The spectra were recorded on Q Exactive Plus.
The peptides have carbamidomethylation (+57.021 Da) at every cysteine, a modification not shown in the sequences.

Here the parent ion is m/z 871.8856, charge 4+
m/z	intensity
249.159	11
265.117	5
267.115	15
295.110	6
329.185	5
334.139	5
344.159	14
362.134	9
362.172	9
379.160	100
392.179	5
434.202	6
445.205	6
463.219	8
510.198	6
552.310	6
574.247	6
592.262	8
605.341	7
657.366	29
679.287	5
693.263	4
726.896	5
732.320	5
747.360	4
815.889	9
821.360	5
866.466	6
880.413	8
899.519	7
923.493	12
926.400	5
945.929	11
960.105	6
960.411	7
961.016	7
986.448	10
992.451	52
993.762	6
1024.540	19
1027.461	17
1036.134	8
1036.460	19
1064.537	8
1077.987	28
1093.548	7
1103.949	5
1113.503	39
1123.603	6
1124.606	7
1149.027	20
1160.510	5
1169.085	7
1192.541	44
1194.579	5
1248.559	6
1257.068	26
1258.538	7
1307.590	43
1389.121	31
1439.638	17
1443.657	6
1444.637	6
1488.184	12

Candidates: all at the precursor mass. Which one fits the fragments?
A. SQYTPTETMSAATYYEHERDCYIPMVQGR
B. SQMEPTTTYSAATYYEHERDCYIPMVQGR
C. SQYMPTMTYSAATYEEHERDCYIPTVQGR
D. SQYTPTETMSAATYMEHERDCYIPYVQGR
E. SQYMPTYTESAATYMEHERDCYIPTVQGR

Option E: SQYMPTYTESAATYMEHERDCYIPTVQGR.

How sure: 99%
Assignments:
* 379.160 = b3
* 992.451 = y25+++
* 1192.541 = y20++
* 1307.590 = y22++
* 1113.503 = y18++
* 1389.121 = y23++
* 657.366 = y6
* 1077.987 = y17++
* 1257.068 = y21++
* 1149.027 = y19++
* 1036.460 = y26+++ isotope
* 1027.461 = y16++
* 1439.638 = y24++
* 267.115 = YM-CO internal
* 344.159 = PTY-H2O internal
* 1488.184 = y25++
* 945.929 = y15++
* 815.889 = y13++
* 362.134 = b3-NH3
* 362.172 = PTY internal
* 592.262 = PTYTE internal
* 463.219 = PTYT internal
* 880.413 = y14++
* 1036.134 = y26+++
* 1093.548 = y9
* 510.198 = b4
* 1248.559 = y21-NH3++
* 295.110 = YM internal
* 960.105 = y24+++
* 926.400 = y23+++
* 679.287 = PTYTES internal
* 329.185 = y6++
* 265.117 = TY internal
* 747.360 = y12++